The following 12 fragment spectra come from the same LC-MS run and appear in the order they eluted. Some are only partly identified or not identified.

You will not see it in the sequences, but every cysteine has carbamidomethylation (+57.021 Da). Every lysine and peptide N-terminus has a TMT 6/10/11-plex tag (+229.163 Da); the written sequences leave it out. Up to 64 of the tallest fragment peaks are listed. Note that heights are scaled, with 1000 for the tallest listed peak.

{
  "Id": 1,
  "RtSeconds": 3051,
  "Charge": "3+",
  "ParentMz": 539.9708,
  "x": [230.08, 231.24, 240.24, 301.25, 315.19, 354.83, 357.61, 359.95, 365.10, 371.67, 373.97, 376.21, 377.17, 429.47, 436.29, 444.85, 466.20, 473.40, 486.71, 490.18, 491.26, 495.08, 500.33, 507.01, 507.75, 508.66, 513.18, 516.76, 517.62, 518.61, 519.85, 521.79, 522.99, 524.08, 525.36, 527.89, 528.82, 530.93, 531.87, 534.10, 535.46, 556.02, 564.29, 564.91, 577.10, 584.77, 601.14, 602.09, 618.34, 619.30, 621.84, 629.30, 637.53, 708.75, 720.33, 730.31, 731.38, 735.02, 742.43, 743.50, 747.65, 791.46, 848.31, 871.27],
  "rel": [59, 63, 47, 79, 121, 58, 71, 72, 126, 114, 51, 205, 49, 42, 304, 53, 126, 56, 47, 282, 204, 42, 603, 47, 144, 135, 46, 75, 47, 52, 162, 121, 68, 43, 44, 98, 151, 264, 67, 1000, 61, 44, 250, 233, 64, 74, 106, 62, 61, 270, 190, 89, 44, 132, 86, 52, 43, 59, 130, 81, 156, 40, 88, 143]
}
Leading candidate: VHYLEQQN[Deamidated]K (75%); or VHYLEQQ[Deamidated]NK (25%)
Localization is not certain.
Labelled peaks (top candidate):
* 315.19 = b3^2+
* 371.67 = b4^2+
* 376.21 = y1
* 377.17 = y1 isotope
* 436.29 = b5^2+
* 466.20 = b2
* 491.26 = y2
* 500.33 = b6^2+
* 534.10 = prec-H2O^3+
* 564.29 = b7^2+
* 619.30 = y3
* 621.84 = b8^2+
* 629.30 = b3
* 742.43 = b4
* 743.50 = b4 isotope

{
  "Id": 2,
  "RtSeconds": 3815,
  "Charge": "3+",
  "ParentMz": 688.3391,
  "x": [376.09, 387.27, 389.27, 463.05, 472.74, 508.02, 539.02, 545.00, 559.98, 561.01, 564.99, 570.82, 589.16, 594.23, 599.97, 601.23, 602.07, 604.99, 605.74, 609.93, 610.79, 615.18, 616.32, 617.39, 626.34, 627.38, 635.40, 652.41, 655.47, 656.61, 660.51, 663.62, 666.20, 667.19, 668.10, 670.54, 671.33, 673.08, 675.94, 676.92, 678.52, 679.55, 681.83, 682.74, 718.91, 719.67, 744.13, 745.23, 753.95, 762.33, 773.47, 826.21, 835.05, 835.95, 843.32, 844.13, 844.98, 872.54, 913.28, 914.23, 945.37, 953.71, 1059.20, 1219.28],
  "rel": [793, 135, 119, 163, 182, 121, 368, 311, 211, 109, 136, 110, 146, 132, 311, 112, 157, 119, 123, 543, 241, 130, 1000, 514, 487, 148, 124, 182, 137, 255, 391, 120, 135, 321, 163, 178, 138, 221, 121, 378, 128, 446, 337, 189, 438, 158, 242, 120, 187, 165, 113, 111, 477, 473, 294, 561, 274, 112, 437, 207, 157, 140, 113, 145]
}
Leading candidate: DNDVAVTNCAM[Oxidation]SYK via the M+1 peak (99%)
Chemical formula: C80[13C]8H142N20[15N]2O30S2
Labelled peaks:
* 376.09 = y1
* 387.27 = y4^2+
* 472.74 = b7^2+
* 539.02 = y2
* 559.98 = y7^2+
* 609.93 = y8^2+ or b9^2+
* 626.34 = y3
* 627.38 = y3 isotope
* 673.08 = b4
* 681.83 = prec-H2O^3+
* 718.91 = b11^2+
* 744.13 = b5
* 745.23 = b5 isotope
* 762.33 = b12^2+
* 826.21 = b6-NH3 or y5-H2O
* 843.32 = b6
* 844.13 = y5
* 844.98 = y5 isotope
* 1219.28 = y8

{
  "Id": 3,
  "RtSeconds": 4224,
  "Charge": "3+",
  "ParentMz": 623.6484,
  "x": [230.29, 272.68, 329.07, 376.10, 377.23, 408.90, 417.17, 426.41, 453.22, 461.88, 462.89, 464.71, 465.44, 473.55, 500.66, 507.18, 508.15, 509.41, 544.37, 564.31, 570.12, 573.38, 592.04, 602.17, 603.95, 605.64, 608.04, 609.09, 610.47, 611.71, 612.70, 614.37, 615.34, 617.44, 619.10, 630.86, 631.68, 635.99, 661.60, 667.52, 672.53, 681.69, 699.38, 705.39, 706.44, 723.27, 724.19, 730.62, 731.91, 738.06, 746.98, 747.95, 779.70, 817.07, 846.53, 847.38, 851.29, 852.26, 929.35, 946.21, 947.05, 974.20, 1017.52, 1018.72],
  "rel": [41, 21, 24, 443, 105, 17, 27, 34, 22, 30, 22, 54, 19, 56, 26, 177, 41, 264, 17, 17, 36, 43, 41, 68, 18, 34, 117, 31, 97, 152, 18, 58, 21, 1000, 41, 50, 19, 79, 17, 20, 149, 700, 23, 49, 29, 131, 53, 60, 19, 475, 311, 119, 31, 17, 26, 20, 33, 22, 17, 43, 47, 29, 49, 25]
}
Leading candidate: GEWQSEAQDTMK via the M+1 peak (99%)
Chemical formula: C74[13C]8H128N18[15N]2O27S
Labelled peaks:
* 376.10 = y1
* 377.23 = y1 isotope
* 507.18 = y2
* 508.15 = y2 isotope
* 509.41 = b7^2+
* 602.17 = b3
* 608.04 = y3
* 609.09 = y3 isotope
* 617.44 = prec-H2O^3+
* 630.86 = b9^2+
* 681.69 = b10^2+
* 723.27 = y4
* 724.19 = y4 isotope
* 738.06 = b11-H2O^2+
* 746.98 = b11^2+
* 851.29 = y5
* 852.26 = y5 isotope

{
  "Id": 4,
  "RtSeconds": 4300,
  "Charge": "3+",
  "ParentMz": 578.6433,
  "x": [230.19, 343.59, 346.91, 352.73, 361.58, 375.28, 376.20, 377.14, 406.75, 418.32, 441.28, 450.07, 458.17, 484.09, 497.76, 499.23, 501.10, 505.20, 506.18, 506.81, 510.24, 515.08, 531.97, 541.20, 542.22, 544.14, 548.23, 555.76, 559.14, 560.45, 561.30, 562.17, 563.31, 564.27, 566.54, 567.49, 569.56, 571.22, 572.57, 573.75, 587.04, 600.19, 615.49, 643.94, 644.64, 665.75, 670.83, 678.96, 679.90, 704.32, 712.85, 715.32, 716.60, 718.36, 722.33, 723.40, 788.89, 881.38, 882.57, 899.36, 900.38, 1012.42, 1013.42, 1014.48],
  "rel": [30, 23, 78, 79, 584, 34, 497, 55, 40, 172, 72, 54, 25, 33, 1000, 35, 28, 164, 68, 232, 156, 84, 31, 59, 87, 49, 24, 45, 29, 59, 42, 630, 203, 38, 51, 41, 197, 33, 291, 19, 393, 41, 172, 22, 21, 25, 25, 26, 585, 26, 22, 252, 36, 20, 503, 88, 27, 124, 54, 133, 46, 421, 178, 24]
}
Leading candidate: IQEDPSLCGEK (99%)
Chemical formula: C68[13C]8H126N16[15N]2O25S | Species: Mus musculus
Labelled peaks:
* 361.58 = y4^2+
* 376.20 = y1
* 377.14 = y1 isotope
* 406.75 = b5^2+
* 418.32 = y5^2+
* 497.76 = b7-H2O^2+
* 505.20 = y2
* 506.18 = y2 isotope
* 506.81 = b7^2+
* 510.24 = y7^2+
* 562.17 = y3
* 563.31 = y3 isotope
* 572.57 = prec-H2O^3+
* 587.04 = b8^2+
* 600.19 = b3
* 615.49 = b9^2+
* 679.90 = b10^2+
* 704.32 = y4-H2O
* 715.32 = b4
* 722.33 = y4
* 723.40 = y4 isotope
* 881.38 = b6-H2O
* 882.57 = b6-H2O isotope
* 899.36 = b6
* 900.38 = b6 isotope
* 1012.42 = b7
* 1013.42 = b7 isotope

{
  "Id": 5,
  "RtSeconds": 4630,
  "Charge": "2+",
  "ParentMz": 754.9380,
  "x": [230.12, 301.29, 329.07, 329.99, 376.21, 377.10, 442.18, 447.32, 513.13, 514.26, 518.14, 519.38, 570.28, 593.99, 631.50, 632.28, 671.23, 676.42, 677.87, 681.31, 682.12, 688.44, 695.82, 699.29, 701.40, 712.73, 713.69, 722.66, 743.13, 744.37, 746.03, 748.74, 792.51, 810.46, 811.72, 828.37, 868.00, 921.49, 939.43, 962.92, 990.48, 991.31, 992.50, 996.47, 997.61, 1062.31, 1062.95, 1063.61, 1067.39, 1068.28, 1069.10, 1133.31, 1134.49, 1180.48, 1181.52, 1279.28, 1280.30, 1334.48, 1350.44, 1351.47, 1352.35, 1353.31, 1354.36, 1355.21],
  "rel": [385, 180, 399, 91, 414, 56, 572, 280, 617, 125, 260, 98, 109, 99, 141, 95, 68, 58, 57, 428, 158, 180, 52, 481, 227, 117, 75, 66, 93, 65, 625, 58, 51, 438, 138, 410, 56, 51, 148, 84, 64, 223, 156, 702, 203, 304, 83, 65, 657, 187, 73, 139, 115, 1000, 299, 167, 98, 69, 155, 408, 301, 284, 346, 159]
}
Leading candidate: VLAGQ[Deamidated]EYAAK (99%)
Chemical formula: C63[13C]8H115N13[15N]2O20
Labelled peaks:
* 301.29 = a1
* 329.07 = b1
* 376.21 = y1
* 377.10 = y1 isotope
* 442.18 = b2
* 447.32 = y2
* 513.13 = b3
* 514.26 = b3 isotope
* 518.14 = y3
* 570.28 = b4
* 671.23 = a5
* 681.31 = y4
* 682.12 = y4 isotope
* 699.29 = b5
* 746.03 = prec-H2O^2+
* 810.46 = y5
* 828.37 = b6
* 921.49 = y6-H2O
* 939.43 = y6
* 991.31 = b7
* 992.50 = b7 isotope
* 996.47 = y7
* 997.61 = y7 isotope
* 1062.31 = b8
* 1067.39 = y8
* 1068.28 = y8 isotope
* 1133.31 = b9
* 1134.49 = b9 isotope
* 1180.48 = y9
* 1181.52 = y9 isotope

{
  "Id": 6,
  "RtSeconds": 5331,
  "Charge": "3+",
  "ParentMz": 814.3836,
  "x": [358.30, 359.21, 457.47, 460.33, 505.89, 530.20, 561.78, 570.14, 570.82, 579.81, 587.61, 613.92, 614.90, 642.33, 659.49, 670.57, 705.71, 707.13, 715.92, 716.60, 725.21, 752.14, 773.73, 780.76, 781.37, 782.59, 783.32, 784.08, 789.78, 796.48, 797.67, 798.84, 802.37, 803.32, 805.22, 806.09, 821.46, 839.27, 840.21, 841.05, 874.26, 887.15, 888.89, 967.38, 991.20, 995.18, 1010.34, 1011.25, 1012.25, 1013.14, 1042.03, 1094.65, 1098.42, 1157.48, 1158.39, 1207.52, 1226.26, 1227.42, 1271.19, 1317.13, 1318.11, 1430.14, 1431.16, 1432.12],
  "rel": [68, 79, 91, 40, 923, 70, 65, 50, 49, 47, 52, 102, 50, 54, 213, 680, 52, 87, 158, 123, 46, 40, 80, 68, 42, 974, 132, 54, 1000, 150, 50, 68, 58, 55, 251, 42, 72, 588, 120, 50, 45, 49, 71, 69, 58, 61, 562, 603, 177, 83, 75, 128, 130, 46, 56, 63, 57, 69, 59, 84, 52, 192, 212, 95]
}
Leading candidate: TASDTDSSYCIPPPAGMTPSR via the M+1 peak (80%)
Labelled peaks:
* 457.47 = y9^2+
* 505.89 = y10^2+
* 642.33 = y12^2+
* 659.49 = b10^2+
* 707.13 = b11-H2O^2+ or b11-NH3^2+
* 715.92 = b11^2+
* 1010.34 = y10
* 1317.13 = b10
* 1318.11 = b10 isotope
* 1430.14 = b11
* 1431.16 = b11 isotope

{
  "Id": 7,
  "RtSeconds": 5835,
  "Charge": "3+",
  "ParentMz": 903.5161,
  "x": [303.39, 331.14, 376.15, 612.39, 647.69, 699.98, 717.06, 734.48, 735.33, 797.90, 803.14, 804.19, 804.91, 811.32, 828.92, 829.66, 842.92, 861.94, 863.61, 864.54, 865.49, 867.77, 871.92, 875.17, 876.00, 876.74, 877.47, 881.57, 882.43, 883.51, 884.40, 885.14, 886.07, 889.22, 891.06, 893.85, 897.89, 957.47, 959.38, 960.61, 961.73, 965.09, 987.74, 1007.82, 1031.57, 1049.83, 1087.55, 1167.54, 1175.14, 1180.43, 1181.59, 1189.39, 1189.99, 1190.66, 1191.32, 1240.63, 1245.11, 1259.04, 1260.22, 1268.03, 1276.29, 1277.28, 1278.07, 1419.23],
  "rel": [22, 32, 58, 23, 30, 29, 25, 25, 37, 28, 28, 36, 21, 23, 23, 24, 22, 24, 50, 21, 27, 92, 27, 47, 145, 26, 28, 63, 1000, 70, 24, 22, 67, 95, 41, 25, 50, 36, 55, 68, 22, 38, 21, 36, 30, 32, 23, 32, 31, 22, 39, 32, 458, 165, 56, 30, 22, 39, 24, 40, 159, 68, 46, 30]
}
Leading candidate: TPALSPQRPLTTQQPQ[Deamidated]SGTLK (25%); or TPALSPQRPLTTQ[Deamidated]QPQSGTLK (15%); or TPALSPQ[Deamidated]RPLTTQQPQSGTLK (10%)
Localization is not certain.
Labelled peaks (top candidate):
* 331.14 = b1
* 612.39 = b4
* 734.48 = y5
* 863.61 = y6
* 864.54 = y6 isotope
* 875.17 = b14^2+
* 960.61 = y7
* 961.73 = y7 isotope
* 1031.57 = b17^2+
* 1189.99 = y20^2+

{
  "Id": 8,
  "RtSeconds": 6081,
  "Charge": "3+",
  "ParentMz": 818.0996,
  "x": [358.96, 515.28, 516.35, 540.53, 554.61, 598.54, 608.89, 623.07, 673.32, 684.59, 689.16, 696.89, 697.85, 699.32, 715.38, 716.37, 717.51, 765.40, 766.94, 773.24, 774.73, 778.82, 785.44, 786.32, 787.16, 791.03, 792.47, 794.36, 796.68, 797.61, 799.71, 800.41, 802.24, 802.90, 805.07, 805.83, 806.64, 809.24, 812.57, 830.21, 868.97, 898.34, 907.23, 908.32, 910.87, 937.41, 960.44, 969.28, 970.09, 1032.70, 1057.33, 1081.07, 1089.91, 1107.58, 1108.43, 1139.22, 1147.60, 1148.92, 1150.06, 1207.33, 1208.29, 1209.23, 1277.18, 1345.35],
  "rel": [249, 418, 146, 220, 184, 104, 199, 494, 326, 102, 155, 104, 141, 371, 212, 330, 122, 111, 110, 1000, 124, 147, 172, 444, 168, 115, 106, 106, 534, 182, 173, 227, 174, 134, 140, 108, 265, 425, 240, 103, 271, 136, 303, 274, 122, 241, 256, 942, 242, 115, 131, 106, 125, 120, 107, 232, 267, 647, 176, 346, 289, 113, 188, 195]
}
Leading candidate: KEPFFHGQDNYDQLVR via the M+1 peak (80%); or KEPFFHGQDNYDQ[Deamidated]LVR (15%); or KEPFFHGQDN[Deamidated]YDQLVR (5%)
The extra dalton could be deamidation or an isotope peak.
Species: Mus musculus
Labelled peaks (top candidate):
* 515.28 = y4
* 516.35 = y4 isotope
* 623.07 = b6^2+
* 689.16 = b13^3+
* 699.32 = b2-NH3
* 715.38 = b8^2+
* 716.37 = b2
* 717.51 = b2 isotope
* 773.24 = b9^2+
* 785.44 = a3
* 830.21 = b10^2+
* 907.23 = y7
* 960.44 = b4
* 969.28 = b12^2+
* 1089.91 = b14^2+
* 1107.58 = b5
* 1108.43 = b5 isotope
* 1139.22 = b15^2+
* 1207.33 = y10
* 1208.29 = y10 isotope

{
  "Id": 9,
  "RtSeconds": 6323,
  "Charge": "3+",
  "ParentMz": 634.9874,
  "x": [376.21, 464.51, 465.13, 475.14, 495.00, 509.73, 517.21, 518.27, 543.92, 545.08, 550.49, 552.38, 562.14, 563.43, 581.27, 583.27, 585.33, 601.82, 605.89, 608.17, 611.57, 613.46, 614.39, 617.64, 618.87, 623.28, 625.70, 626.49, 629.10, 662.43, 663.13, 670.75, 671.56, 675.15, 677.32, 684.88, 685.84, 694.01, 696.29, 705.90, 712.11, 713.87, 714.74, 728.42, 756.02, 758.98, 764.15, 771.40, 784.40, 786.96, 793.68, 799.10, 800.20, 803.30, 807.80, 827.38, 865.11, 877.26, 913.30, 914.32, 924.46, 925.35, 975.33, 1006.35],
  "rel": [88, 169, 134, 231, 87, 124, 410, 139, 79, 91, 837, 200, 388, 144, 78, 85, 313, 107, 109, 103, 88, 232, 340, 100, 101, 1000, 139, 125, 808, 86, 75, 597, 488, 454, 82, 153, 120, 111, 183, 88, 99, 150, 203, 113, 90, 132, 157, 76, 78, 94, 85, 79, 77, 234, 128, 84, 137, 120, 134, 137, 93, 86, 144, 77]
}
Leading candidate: MGVPNANWQLSDANR via the M+1 peak (85%); or MGVPNAN[Deamidated]WQLSDANR (10%)
The extra dalton could be deamidation or an isotope peak.
Chemical formula: C78[13C]4H129N24[15N]O25S | Species: Mus musculus
Labelled peaks (top candidate):
* 475.14 = y4
* 517.21 = b3
* 518.27 = b3 isotope
* 550.49 = b8^2+
* 552.38 = y9^2+
* 562.14 = y5
* 614.39 = b9^2+
* 670.75 = b10^2+
* 675.15 = y6
* 803.30 = y7
* 913.30 = b7

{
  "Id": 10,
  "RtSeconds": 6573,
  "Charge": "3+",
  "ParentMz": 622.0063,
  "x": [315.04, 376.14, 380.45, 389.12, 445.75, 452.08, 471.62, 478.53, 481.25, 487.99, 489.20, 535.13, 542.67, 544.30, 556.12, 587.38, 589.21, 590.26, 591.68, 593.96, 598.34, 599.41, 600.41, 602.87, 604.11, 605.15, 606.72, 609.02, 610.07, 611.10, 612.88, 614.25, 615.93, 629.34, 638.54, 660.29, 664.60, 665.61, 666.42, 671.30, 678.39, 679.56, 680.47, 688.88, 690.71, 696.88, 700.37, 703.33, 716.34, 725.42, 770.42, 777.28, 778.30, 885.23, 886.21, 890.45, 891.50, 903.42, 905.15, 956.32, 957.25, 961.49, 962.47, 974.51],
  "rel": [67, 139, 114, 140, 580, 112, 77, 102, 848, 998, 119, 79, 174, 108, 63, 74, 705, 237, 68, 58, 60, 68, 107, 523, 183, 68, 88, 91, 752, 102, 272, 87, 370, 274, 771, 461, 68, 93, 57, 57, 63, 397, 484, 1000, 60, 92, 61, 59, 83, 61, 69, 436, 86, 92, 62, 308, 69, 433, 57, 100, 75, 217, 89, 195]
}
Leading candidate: AYLTVLADQATPTN[Deamidated]R (95%)
Chemical formula: C79[13C]4H135N20[15N]O27
Labelled peaks:
* 452.08 = y8^2+
* 481.25 = b7^2+
* 487.99 = y4 or y9^2+
* 544.30 = y10^2+
* 589.21 = y5
* 590.26 = y5 isotope
* 602.87 = b9^2+
* 615.93 = prec-H2O^3+
* 629.34 = b10-H2O^2+
* 638.54 = b10^2+
* 660.29 = y6
* 678.39 = b4
* 688.88 = b11^2+
* 777.28 = b5
* 778.30 = b5 isotope
* 890.45 = b6
* 891.50 = b6 isotope
* 903.42 = y8
* 961.49 = b7
* 962.47 = b7 isotope
* 974.51 = y9

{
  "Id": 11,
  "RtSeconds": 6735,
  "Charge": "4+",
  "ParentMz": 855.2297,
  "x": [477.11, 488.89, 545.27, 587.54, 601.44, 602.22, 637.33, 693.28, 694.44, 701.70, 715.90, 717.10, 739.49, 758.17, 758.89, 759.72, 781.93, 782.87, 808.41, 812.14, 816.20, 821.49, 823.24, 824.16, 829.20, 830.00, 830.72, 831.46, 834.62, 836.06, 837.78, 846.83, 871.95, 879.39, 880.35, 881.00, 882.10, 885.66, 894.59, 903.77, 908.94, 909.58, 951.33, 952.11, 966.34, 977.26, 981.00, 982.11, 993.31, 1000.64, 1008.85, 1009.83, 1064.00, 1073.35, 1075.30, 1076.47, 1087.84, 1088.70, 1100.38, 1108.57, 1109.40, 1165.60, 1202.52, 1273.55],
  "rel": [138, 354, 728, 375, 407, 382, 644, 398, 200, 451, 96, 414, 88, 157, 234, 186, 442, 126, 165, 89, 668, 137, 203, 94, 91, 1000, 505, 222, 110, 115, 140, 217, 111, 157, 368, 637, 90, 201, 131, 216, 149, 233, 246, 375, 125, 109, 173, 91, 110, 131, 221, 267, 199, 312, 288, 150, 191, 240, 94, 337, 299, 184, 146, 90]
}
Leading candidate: KPYQ[Deamidated]LIAQDNEPEKPVADSETK (90%)
Chemical formula: C141[13C]16H253N31[15N]4O48 | Species: Mus musculus
Labelled peaks:
* 477.11 = y2
* 488.89 = b4^2+
* 545.27 = b5^2+
* 587.54 = b1
* 637.33 = b7^2+
* 693.28 = y4
* 694.44 = y4 isotope
* 701.70 = b8^2+
* 715.90 = y15^3+
* 717.10 = y9^2+
* 739.49 = y16^3+
* 758.89 = b9^2+
* 808.41 = y5
* 816.20 = b10^2+
* 830.00 = y11^2+
* 879.39 = y6
* 880.35 = b11^2+
* 894.59 = y12^2+
* 951.33 = y13^2+
* 993.31 = b13^2+
* 1073.35 = y15^2+
* 1075.30 = y8
* 1076.47 = y8 isotope
* 1108.57 = y16^2+
* 1202.52 = b6
* 1273.55 = b7

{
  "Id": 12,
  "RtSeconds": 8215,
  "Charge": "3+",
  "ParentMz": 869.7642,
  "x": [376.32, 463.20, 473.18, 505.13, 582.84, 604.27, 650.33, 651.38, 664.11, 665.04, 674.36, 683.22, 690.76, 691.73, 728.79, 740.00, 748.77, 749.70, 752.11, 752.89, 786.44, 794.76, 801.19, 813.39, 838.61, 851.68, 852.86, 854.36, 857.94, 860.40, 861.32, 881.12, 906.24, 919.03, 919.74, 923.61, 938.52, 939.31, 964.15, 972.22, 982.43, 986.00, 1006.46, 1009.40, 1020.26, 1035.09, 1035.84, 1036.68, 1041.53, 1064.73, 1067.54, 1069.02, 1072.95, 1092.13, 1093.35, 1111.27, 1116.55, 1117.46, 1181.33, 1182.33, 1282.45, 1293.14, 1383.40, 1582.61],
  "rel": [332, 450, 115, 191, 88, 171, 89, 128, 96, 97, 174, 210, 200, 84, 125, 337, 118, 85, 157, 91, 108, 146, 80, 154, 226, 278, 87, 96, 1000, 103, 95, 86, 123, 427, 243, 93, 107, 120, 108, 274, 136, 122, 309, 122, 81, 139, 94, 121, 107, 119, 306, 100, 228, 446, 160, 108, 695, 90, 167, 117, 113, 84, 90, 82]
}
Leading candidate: GLDYAEMTATTLETESSN[Deamidated]SK (95%)
Chemical formula: C104[13C]8H181N23[15N]2O43S | Species: Mus musculus
Labelled peaks:
* 376.32 = y1
* 463.20 = y2
* 665.04 = y4
* 683.22 = b11-H2O^2+
* 740.00 = b12-H2O^2+
* 748.77 = b12^2+
* 752.11 = y5
* 813.39 = b13^2+
* 860.40 = b6-H2O
* 881.12 = y6
* 972.22 = b16^2+
* 982.43 = y7
* 1006.46 = b17-H2O^2+
* 1009.40 = b7
* 1072.95 = b18^2+
* 1111.27 = y8
* 1116.55 = b19^2+
* 1181.33 = b9
* 1182.33 = b9 isotope
* 1282.45 = b10
* 1383.40 = b11

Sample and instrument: Species in the dataset: Homo sapiens and Mus musculus. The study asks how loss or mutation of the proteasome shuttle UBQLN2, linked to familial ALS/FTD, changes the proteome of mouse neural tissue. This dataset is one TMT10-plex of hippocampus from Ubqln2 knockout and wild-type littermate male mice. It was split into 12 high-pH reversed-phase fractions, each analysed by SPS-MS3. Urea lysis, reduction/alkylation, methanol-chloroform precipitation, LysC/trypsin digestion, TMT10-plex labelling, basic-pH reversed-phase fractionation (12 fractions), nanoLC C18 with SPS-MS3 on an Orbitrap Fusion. Sample conditions: material: hippocampus; tmt channels: Ubqln2 knockout and wild type littermates mixed; method: TMT10-plex SPS-MS3, Orbitrap Fusion; fraction: 10. Protease for the digest: trypsin. The technique used to fragment the peptides was CID. Fragment m/z values are accurate only to about 0.5.